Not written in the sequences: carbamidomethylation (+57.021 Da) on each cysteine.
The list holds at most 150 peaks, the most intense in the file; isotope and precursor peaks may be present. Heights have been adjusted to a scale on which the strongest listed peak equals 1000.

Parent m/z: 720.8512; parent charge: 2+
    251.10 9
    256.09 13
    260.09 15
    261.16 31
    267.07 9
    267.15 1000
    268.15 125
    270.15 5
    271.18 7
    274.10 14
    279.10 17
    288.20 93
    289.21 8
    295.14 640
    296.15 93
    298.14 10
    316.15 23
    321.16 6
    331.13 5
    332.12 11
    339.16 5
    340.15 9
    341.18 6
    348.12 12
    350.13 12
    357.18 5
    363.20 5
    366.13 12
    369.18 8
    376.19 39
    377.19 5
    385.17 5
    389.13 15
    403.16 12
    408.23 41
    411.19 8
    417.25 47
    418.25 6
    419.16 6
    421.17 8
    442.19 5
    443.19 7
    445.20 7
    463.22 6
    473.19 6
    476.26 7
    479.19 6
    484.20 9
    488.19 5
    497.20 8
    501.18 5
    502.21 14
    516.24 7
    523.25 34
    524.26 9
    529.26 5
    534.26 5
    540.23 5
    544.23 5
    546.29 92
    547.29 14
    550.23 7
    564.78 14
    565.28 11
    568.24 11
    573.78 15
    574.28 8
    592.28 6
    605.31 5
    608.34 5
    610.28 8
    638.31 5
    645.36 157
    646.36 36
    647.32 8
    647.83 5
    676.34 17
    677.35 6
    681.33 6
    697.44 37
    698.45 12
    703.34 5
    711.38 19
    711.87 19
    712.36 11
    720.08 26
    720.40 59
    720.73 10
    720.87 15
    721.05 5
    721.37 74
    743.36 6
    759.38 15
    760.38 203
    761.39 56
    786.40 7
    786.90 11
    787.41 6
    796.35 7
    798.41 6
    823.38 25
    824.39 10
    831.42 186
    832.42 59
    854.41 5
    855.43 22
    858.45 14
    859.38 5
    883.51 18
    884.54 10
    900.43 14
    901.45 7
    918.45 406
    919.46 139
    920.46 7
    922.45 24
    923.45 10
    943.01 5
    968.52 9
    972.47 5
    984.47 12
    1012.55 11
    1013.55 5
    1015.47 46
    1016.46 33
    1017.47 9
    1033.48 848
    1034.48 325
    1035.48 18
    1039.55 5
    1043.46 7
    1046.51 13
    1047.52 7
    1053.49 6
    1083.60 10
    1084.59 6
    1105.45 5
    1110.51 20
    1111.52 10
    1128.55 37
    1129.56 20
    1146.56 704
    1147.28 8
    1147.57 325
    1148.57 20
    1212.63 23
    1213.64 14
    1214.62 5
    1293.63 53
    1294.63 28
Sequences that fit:
1) FFIDSADVEEIR [99%]
Formula: C65H97N15O22; Matched intensity: 86%; Cleavages seen: 10 of 11; Protein match: Probable transaldolase (tal, Q1CZW4)
Assigned peaks: DSA-H2O internal at 256.09 | FI internal at 261.16 | a2 at 267.15 | a2 isotope at 268.15 | y2-NH3 at 271.18 | DSA internal at 274.10 | y2 at 288.20 | y2 isotope at 289.21 | b2 at 295.14 | b2 isotope at 296.15 | IDS-H2O internal at 298.14 | IDS internal at 316.15 | FID internal at 376.19 | FID internal isotope at 377.19 | DSAD internal at 389.13 | b3 at 408.23 | y3 at 417.25 | y3 isotope at 418.25 | FIDS internal at 463.22 | DVEE internal at 473.19 | b4 at 523.25 | b4 isotope at 524.26 | y4-NH3 at 529.26 | y4 at 546.29 | y4 isotope at 547.29 | y10-H2O++ at 564.78 | y10-H2O++ isotope at 565.28 | y10++ at 573.78 | y10++ isotope at 574.28 | b5-H2O at 592.28 | b5 at 610.28 | y11-H2O++ at 638.31 | y5 at 645.36 | y5 isotope at 646.36 | y11++ at 647.32 | y11++ isotope at 647.83 | b6 at 681.33 | y6-NH3 at 743.36 | y6 at 760.38 | y6 isotope at 761.39 | b7 at 796.35 | y7 at 831.42 | y7 isotope at 832.42 | y8 at 918.45 | y8 isotope at 919.46 | y8 2nd isotope at 920.46 | y9-H2O at 1015.47 | y9-NH3 at 1016.46 | y9-NH3 isotope at 1017.47 | y9 at 1033.48 | y9 isotope at 1034.48 | y9 2nd isotope at 1035.48 | y10-H2O at 1128.55 | y10-H2O isotope at 1129.56 | y10 at 1146.56 | y10 isotope at 1147.57 | y10 2nd isotope at 1148.57 | y11 at 1293.63 | y11 isotope at 1294.63

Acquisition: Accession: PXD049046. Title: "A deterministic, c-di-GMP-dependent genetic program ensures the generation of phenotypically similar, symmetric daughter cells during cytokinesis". The analysed material came from Myxococcus xanthus. Sample details: material: cells; treatment: biotin 100 µM and cephalexin 35 µg/ml; time: 4 h; medium: 1% CTT liquid medium; extract: streptavidin enrichment of biotinylated proteins, on-bead tryptic digest. Proteolysis was carried out with trypsin. Instrument: Orbitrap Exploris 480 (fragmentation by HCD).